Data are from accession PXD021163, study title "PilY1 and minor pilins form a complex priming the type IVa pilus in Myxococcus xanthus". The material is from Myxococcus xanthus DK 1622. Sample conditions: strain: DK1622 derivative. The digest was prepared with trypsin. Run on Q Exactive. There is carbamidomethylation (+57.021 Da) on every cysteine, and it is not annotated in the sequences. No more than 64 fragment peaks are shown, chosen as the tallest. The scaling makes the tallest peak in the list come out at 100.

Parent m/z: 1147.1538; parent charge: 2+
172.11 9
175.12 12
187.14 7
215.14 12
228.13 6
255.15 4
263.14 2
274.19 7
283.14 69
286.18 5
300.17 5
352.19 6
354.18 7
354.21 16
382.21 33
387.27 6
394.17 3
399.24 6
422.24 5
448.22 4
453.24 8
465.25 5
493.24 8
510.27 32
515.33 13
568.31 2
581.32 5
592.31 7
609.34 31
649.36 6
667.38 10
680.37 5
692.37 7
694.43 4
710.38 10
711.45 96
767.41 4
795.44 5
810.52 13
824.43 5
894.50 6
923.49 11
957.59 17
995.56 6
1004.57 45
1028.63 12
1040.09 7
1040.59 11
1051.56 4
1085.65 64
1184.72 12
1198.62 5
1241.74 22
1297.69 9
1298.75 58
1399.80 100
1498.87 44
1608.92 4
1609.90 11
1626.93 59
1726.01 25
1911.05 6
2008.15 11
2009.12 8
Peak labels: 1399.80 (y15) | 711.45 (y7) | 283.14 (int. PGQ) | 1085.65 (y11) | 1626.93 (y17) | 1298.75 (y14) | 1004.57 (y21²⁺) | 1498.87 (y16) | 382.21 (int. PGQV) | 510.27 (int. PGQVQ) | 609.34 (int. PGQVQV) | 1726.01 (y18) | 1241.74 (y13) | 957.59 (y9) | 810.52 (y8) | 515.33 (y5) | 215.14 (b2) | 175.12 (y1) | 1028.63 (y10) | 1184.72 (y12) | 2008.15 (y21) | 1040.59 (y22²⁺ isotope) | 1609.90 (y17-NH3) | 667.38 (b7) | 187.14 (a2) | 1040.09 (y22²⁺) | 274.19 (y2) | 354.18 (int. APGQ) | 995.56 (b10) | 387.27 (y3) | 894.50 (b9) | 649.36 (b7-H2O) | 228.13 (int. QV) | 795.44 (b8) | 286.18 (b3) | 422.24 (b5-H2O) | 1608.92 (y17-H2O) | 694.43 (y7-NH3) | 568.31 (b6)
Leading candidate: TLAPGQVQVTGGVGAFVPVGALVR
ID confidence: almost certain, 99%
Modified residues: none | Molecular formula: C104H173N29O29 | Calculated mass: 2292.2954 Da | Mass error: -1.0 ppm | Explained intensity: 85% | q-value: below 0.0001 | From protein: Lipoprotein (MXAN_3957, Q1D5D6) | Protein positions: 27-50 | Measured neutral mass: 2292.293 Da | Residues the ladder does not order: T1-L2, P4-Q6, P18-V19, G20-A21